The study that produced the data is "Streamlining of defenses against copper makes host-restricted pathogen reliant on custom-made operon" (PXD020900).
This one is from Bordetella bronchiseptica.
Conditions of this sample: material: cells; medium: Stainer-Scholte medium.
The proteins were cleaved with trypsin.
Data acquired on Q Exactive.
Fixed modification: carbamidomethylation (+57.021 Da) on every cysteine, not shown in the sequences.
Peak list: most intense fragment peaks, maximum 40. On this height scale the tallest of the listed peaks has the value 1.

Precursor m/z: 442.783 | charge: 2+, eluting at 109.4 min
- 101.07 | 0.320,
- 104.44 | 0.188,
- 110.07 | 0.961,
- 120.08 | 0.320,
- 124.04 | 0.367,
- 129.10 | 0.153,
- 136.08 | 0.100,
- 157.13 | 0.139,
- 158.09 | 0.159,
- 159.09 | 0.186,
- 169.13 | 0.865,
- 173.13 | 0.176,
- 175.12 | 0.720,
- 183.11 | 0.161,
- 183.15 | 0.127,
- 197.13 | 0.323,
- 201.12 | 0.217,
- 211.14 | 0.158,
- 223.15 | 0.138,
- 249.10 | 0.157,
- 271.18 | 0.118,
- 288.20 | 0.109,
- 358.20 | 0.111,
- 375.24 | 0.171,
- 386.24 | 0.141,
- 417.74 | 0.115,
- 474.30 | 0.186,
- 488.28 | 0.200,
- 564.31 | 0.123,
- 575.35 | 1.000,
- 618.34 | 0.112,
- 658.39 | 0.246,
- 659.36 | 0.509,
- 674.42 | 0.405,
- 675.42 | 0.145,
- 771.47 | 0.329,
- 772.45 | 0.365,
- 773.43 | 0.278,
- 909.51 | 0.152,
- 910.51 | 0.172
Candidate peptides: {"IPVTVLSR": "fairly confident", "IPVTVSLR": "doubtful"}
Two adjacent residues could be the other way round.
Chemical formula: C40H73N11O11
Monoisotopic mass: 883.5491 Da
Matched intensity: 31%
Cleavages seen: 6 of 7
Taxon: Bordetella bronchiseptica
Neutral mass: 883.551 Da
Order not fixed by the main ion series: L6-S7
Identified fragments for the first candidate: 158.09 = y1-NH3, 175.12 = y1, 183.15 = a2, 211.14 = b2, 375.24 = y3, 386.24 = y7(2+), 474.30 = y4, 575.35 = y5, 674.42 = y6, 771.47 = y7